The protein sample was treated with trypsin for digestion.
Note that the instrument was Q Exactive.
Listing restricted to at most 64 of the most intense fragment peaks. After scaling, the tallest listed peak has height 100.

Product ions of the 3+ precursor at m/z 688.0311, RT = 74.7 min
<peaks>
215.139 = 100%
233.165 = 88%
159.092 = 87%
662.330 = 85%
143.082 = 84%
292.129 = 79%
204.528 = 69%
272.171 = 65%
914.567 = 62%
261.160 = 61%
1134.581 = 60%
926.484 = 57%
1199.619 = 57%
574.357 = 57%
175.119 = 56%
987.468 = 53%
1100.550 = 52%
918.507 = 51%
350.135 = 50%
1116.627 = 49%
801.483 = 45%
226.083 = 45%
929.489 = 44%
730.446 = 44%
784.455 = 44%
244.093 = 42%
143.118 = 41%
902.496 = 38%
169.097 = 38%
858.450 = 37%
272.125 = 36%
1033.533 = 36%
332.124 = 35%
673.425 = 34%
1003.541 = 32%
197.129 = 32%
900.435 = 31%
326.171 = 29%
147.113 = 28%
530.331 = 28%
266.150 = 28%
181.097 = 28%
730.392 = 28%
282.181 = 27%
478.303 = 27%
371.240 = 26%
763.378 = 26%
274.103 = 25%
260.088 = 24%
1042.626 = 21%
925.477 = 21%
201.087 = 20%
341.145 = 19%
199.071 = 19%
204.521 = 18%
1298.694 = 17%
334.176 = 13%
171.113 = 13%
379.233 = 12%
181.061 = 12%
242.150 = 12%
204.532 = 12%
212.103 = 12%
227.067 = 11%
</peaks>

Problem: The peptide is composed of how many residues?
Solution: It contains 20 residues.

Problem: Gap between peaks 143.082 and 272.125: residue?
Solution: A gap of 129.043 fits glutamate (E), residue mass 129.043.

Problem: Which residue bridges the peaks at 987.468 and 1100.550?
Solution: With a residue mass of 113.084, leucine or isoleucine (L/I) matches the gap of 113.082.

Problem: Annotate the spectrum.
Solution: b2 (143.082), y1 (175.119), int PPA (266.150), b3 (272.125), int PAL (282.181), int ENP (341.145), int PPAL (379.233), int PPALV (478.303), y6 (662.330), y7 (763.378), b17^2 (858.450), y8 (900.435), y9 (987.468), y10 (1100.550), y11 (1199.619), y12 (1298.694)

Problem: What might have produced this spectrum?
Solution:
  AAENPPALVVLSHTPMSATR, probability 0.99